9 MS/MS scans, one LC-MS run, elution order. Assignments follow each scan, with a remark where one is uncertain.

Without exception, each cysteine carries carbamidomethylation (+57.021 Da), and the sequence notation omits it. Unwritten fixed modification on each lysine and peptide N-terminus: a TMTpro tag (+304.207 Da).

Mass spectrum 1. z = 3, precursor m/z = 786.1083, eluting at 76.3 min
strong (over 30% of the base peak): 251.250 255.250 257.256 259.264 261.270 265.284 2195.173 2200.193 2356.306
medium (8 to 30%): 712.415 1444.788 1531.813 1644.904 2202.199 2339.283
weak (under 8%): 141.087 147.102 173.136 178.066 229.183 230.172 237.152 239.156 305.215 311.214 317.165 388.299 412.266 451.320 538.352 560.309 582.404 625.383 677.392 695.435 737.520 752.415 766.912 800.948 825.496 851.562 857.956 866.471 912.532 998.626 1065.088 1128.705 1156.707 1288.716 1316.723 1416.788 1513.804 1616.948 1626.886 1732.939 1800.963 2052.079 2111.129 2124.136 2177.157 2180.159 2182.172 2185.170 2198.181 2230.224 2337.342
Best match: KNFGTCQSLSSSK, probability 90%
Intensity explained: 22% | Cleavages seen: 11 of 12
Ions assigned: tag ion (305.215) | y1 (451.320) | y2 (538.352) | y3 (625.383) | y4 (712.415) | b1 (737.520) | y5 (825.496) | b2 (851.562) | b10-NH3^2+ (857.956) | b10^2+ (866.471) | y6 (912.532) | b3 (998.626) | a5 (1128.705) | b5 (1156.707) | b6 (1316.723) | a7 (1416.788) | b7 (1444.788) | b8-H2O (1513.804) | b8 (1531.813) | b9-H2O (1626.886) | b9 (1644.904) | b11-H2O (1800.963) | p (2356.306)

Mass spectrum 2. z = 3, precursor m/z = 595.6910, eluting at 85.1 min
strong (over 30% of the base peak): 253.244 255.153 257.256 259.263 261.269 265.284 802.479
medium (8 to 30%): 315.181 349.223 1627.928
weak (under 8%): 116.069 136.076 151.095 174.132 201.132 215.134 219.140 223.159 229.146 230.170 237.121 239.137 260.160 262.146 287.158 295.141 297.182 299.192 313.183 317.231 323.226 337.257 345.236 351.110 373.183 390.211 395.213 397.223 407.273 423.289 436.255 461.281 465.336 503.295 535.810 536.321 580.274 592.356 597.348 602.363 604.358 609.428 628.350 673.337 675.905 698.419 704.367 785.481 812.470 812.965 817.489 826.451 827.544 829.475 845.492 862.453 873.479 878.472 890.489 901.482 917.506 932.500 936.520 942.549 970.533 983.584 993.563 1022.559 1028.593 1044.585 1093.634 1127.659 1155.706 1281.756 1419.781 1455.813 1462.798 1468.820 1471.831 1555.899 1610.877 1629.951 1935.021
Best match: MKDSLVLQSR, probability 90%
Intensity explained: 8% | Cleavages seen: 7 of 9
Ions assigned: y6-H2O^2+ (349.223) | y3-NH3 (373.183) | y3 (390.211) | b1 (436.255) | y4 (503.295) | b4^2+ (535.810) | b5^2+ (592.356) | y5 (602.363) | y7 (802.479) | y8 (917.506) | b3 (983.584)

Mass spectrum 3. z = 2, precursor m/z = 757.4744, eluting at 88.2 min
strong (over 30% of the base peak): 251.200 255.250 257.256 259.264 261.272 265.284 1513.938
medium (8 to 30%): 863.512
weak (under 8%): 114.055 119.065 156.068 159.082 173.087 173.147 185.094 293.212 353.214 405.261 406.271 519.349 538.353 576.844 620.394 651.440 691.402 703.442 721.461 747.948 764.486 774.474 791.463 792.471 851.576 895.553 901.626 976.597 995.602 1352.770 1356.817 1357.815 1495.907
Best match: TITTAAISK, probability 90%
Intensity explained: 29% | Cleavages seen: 5 of 8 | Protein's organism: Cricetulus griseus
Ions assigned: b2 (519.349) | y2 (538.353) | b3 (620.394) | y3 (651.440) | b4-H2O (703.442) | a5 (764.486) | b5-H2O (774.474) | b5 (792.471) | b6 (863.512) | b7 (976.597) | y7 (995.602) | p (1513.938)

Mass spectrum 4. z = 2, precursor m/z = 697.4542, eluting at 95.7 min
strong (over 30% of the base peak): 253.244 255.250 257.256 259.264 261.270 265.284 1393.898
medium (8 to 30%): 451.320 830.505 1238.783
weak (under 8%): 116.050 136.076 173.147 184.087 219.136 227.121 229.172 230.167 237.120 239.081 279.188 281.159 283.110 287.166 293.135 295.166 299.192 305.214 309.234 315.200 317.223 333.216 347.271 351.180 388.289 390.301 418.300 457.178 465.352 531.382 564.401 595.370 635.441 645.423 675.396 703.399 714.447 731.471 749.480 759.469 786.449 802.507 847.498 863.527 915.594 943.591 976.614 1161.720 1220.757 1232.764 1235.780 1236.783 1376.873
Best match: LINNAIK, probability 55%; ILNNALK, probability 30%
Mass alone cannot separate the I and L versions.
Ions assigned (first sequence): tag ion (305.214) | a1 (390.301) | b1 (418.300) | y1 (451.320) | b2 (531.382) | y2 (564.401) | y3 (635.441) | b3 (645.423) | y4-H2O (731.471) | y4 (749.480) | b4 (759.469) | a5 (802.507) | b5 (830.505) | y5 (863.527) | a6 (915.594) | b6 (943.591) | y6 (976.614) | p (1393.898)

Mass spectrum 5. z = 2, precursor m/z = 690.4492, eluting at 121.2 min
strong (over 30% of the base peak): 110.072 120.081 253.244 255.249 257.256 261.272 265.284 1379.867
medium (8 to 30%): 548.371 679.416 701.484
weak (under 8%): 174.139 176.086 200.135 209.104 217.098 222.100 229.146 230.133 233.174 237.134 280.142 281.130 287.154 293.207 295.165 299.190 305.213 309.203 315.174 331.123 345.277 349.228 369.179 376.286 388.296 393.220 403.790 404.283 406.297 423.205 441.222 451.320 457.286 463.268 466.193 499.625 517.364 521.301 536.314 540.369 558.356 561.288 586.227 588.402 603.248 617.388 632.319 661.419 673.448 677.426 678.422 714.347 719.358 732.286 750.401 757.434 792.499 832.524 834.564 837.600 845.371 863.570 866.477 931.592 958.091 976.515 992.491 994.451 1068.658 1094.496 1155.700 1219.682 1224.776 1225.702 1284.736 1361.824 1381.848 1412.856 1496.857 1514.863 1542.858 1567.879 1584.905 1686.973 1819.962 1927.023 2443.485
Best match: VLAIMPK, probability 90%
Intensity explained: 9% | Cleavages seen: 6 of 6
Ions assigned: tag ion (305.213) | a1 (376.286) | b1 (404.283) | y1 (451.320) | b2 (517.364) | y2 (548.371) | b3 (588.402) | y3 (679.416) | b4 (701.484) | y4 (792.499) | b5 (832.524)

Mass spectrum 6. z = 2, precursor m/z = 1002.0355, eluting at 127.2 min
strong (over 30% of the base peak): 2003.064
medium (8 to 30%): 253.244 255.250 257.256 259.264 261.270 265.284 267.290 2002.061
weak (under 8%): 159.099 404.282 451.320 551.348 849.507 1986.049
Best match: VFWGNMDNNGLK, probability 90%
Intensity explained: 43% | Cleavages seen: 4 of 11 | Protein's organism: Cricetulus griseus
Ions assigned: b1 (404.282) | y1 (451.320) | b2 (551.348) | y5 (849.507) | p (2003.064)

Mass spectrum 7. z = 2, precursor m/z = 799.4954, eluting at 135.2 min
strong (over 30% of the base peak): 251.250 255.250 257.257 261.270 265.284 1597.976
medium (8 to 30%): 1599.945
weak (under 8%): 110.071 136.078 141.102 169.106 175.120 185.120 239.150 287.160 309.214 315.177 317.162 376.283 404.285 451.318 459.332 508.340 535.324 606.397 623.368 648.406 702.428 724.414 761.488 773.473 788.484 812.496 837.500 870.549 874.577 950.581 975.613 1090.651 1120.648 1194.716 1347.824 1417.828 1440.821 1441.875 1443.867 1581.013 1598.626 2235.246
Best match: VMILITDGK, probability 90%
Intensity explained: 34% | Cleavages seen: 8 of 8
Ions assigned: a1 (376.283) | b1 (404.285) | y1 (451.318) | y2 (508.340) | b2 (535.324) | y3 (623.368) | b3 (648.406) | y4 (724.414) | b4 (761.488) | y5 (837.500) | b5 (874.577) | y6 (950.581) | b6 (975.613) | b7 (1090.651) | y8 (1194.716) | p (1597.976)

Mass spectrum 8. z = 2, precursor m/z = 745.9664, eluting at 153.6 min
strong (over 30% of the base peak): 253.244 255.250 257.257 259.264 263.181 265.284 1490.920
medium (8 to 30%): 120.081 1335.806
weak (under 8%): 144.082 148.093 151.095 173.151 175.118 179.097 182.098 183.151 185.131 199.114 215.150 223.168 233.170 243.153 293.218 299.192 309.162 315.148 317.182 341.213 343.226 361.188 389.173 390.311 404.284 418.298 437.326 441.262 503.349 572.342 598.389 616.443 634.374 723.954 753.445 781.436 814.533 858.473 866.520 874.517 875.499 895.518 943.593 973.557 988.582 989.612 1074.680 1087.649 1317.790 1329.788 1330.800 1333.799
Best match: VVLPTFILER, probability 90%
Intensity explained: 31% | Cleavages seen: 6 of 9
Ions assigned: imm(F) (120.081) | y1 (175.118) | b1 (404.284) | b2 (503.349) | b3 (616.443) | b5 (814.533) | y7-NH3 (858.473) | y7 (875.499) | b6-H2O (943.593) | y8 (988.582) | b7 (1074.680) | y9 (1087.649) | p (1490.920)

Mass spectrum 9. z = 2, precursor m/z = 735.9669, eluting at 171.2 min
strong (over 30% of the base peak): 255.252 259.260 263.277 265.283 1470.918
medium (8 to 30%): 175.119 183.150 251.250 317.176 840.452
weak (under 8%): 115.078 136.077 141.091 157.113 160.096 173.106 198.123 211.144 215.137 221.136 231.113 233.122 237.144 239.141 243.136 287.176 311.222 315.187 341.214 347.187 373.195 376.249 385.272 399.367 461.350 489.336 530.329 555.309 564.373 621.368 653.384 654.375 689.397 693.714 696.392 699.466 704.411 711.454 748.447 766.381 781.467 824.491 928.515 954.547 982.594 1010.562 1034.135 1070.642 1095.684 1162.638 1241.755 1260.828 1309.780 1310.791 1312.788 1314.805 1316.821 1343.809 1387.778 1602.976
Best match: ALPILEELLR, probability 90%
Intensity explained: 26% | Cleavages seen: 6 of 9
Ions assigned: y1 (175.119) | b1 (376.249) | b2 (489.336) | y4 (530.329) | b4 (699.466) | y8 (982.594) | b7 (1070.642) | y9 (1095.684) | p (1470.918)

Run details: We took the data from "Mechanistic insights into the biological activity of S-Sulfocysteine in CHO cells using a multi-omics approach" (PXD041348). Sampled organism(s): Cricetulus griseus. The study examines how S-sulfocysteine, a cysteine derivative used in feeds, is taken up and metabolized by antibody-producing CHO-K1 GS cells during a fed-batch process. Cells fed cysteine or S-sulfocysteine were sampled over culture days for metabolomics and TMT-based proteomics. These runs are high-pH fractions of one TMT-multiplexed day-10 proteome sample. The sample: run type: fraction series; strain: CHO-K1 GS; material: cells; extract: tryptic peptides, high pH reversed-phase fraction; fraction: fraction 4. Proteins were proteolysed with trypsin. Recorded on timsTOF Pro.